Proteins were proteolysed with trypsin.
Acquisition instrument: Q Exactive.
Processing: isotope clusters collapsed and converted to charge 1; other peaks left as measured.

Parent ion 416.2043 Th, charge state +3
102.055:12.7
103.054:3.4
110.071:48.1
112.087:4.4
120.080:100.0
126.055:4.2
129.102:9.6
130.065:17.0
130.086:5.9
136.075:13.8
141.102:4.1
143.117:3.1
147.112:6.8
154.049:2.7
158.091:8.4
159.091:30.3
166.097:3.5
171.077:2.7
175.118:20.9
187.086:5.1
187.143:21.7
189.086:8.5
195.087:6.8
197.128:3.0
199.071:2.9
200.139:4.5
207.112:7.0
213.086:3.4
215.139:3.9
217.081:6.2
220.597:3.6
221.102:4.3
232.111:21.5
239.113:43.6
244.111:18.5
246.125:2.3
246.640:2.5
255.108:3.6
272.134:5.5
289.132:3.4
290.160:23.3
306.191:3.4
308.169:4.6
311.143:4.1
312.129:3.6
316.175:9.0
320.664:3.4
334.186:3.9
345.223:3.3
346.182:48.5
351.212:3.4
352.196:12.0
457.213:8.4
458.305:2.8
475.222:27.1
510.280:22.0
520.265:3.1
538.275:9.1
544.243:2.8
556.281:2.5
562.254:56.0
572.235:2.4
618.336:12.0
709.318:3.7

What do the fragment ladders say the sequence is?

The 3+ precursor at m/z 416.2043 corresponds to a neutral mass of 1245.591 Da.

y ions, from the C-terminus, starting at water plus a proton (19.018):
y1 175.118: +156.100 = R
y3 346.182: +171.064 = a gap, perhaps G + N
y4 475.222: +129.040 = E
y5 562.254: +87.032 = S
y6 709.318: +147.064 = F
Gap from the last y ion to MH+: 537.28 = a gap, not read here

With a proton (1.007) as the starting point, the b ladder from the N-terminus reads:
b2 239.113: +238.106 = a gap, perhaps H + T
b3 352.196: +113.083 = L/I
b4 538.275: +186.079 = W

Sequence with mass gaps: [238.106 Da]LWFSE[171.064 Da]R. L stands for leucine or isoleucine, which have the same mass.

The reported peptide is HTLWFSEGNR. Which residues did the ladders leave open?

238.106 = HT (calculated 238.107)
171.064 = GN (calculated 171.064)
Calculated mass 1245.589 Da; observed 1245.591 Da.

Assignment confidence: 99%
Assigned peaks:
102.055 → Imm-E
110.071 → Imm-H
112.087 → Imm-R-NH3
120.080 → Imm-F
158.091 → y1-NH3
159.091 → Imm-W
175.118 → y1
187.143 → TL-CO internal
189.086 → SE-CO internal
197.128 → TL-H2O internal
199.071 → SE-H2O internal
215.139 → TL internal
217.081 → SE internal
221.102 → b2-H2O
239.113 → b2
272.134 → y2-NH3
334.186 → b3-H2O
346.182 → y3
352.196 → b3
457.213 → y4-H2O
475.222 → y4
510.280 → a4
520.265 → b4-H2O
538.275 → b4
544.243 → y5-H2O
562.254 → y5
709.318 → y6